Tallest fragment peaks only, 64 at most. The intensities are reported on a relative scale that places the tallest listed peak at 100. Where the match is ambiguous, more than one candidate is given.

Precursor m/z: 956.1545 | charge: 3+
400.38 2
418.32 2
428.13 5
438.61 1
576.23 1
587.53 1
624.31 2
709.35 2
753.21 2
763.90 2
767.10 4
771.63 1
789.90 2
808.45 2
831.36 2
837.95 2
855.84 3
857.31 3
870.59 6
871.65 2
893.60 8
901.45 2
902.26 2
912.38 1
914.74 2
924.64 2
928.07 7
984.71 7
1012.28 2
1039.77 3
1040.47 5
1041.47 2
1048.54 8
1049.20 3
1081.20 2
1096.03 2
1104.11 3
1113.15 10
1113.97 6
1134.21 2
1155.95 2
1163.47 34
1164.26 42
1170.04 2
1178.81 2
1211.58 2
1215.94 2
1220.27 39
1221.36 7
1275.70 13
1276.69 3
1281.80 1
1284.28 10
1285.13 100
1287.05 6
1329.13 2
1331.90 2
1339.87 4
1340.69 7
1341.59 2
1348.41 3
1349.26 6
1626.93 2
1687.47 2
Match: (+57.02)-IQEITEQLDITTSEYEKEKLNER
Reliability: 85%
Modifications: carbamidomethylation on the N-terminus
Protein: 60 kDa heat shock protein, mitochondrial (Hspd1, P63038)
Peak labels: 1285.13 y21++; 1220.27 y20++; 1163.47 y19++; 1275.70 y21-H2O++; 1113.15 y18++; 1048.54 y17++; 984.71 y16++; 928.07 y15++; 870.59 y14++; 428.13 b3; 1339.87 y22-H2O++; 1104.11 y18-H2O++; 418.32 y3

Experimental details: The material is from Mus musculus. Conditions of this sample: material: heart ventricle lysate. Proteolysis was carried out with trypsin. Which instrument and fragmentation? LTQ Orbitrap Discovery and CID. Expect fragment mass errors of up to 0.5 m/z.